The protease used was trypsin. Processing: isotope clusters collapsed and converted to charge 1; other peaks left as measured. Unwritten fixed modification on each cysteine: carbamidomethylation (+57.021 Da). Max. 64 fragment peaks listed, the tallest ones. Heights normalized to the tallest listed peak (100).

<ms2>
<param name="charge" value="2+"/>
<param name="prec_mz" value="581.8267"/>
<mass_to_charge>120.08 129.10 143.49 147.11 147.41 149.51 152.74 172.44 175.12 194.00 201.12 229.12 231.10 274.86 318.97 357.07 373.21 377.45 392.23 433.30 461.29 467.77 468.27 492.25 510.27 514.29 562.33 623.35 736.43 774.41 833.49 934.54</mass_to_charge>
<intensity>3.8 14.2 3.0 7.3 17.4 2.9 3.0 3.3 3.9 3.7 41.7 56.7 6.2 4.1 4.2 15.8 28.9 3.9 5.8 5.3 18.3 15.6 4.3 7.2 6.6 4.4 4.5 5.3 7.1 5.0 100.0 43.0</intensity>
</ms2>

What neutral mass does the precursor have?
1161.639 Da, where the mass equals 2 times (m/z − 1.00728).

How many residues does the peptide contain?
10 amino acid residues.

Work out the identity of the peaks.
147.11 y1, 373.21 y3, 510.27 y4, 623.35 y5, 736.43 y6, 833.49 y7, 934.54 y8, 467.77 y8²⁺, 229.12 b2, 129.10 y1-H2O, 492.25 y4-H2O, 201.12 a2, 231.10 ET internal, 461.29 PLLH internal

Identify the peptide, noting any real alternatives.
VETPLLHPEK
Certainty: firm, 99%

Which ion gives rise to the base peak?
The annotation at m/z 833.49 is y7, which stands for the last 7 residues (PLLHPEK), charge 1+.

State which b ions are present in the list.
b2.